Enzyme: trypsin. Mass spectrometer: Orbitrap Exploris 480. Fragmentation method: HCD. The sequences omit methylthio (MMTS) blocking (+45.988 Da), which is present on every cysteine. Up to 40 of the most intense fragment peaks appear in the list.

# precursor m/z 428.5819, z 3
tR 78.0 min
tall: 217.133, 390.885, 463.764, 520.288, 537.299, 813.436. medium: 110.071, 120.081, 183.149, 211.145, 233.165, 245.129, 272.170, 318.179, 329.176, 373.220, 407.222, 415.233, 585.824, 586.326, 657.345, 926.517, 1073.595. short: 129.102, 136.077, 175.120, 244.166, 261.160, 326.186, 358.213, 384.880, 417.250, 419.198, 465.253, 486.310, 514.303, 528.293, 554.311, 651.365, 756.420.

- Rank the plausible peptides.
  LPFLGVHFTPR - 0.99

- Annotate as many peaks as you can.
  {"y10 3+": 390.885, "y9 2+": 537.299, "y8 2+": 463.764, "y4": 520.288, "y7": 813.436, "int PF-CO": 217.133, "immonium F": 120.081, "y5": 657.345, "immonium H": 110.071, "int PF": 245.129, "y10 2+ iso1": 586.326, "y10 2+": 585.824, "y5 2+": 329.176, "y7 2+": 407.222, "y8": 926.517, "int FL-CO": 233.165, "y3": 373.220, "int PFLG": 415.233, "a2": 183.149, "y2": 272.170, "int FLG": 318.179, "y9": 1073.595, "b2": 211.145, "y1": 175.120, "int PFLGV": 514.303, "int FL": 261.160, "b3": 358.213, "y6": 756.420, "y9-H2O 2+": 528.293, "int PFLGVH": 651.365, "int FLGV": 417.250}